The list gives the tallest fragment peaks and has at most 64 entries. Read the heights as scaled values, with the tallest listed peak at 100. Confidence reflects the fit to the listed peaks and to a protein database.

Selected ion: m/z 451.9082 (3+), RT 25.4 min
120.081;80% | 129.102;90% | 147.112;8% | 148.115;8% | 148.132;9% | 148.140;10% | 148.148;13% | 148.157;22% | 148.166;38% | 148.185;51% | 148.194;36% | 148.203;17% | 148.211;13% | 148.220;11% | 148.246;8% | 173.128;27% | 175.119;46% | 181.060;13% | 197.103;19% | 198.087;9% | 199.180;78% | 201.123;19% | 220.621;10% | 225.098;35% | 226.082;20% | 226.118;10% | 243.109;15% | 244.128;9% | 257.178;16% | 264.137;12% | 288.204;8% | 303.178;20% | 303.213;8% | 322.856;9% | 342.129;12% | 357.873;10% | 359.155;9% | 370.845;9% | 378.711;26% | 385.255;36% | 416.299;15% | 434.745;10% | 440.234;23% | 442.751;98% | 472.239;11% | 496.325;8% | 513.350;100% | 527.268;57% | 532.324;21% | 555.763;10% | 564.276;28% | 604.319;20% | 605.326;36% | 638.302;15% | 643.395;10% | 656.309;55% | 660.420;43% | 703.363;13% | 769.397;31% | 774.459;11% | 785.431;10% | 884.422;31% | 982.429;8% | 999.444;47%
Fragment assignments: 175.119 y1+ +R, 303.178 y2+ +Q, 440.234 y3+ +H, 220.621 y3++, 527.268 y4+ +S, 264.137 y4++, 656.309 y5+ +E, 769.397 y6+ +L, 884.422 y7+ +D, 999.444 y8+ +D, 564.276 y9++ +K, 638.302 y5-H2O+, 982.429 y8-NH3+, 555.763 y9-NH3++, 199.180 a2+, 359.155 int. KDD, 472.239 int. IKDD
Proposed peptide: LIKDDLESHQR
Estimated confidence: 0.99
Mods: none | Formula: C57H96N18O20 | Mass error: -1.5 ppm | Share of listed intensity explained: 31% | Bonds covered: 9 of 10 | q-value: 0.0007

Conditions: The proteins underwent trypsin digestion. Source instrument: Orbitrap Fusion.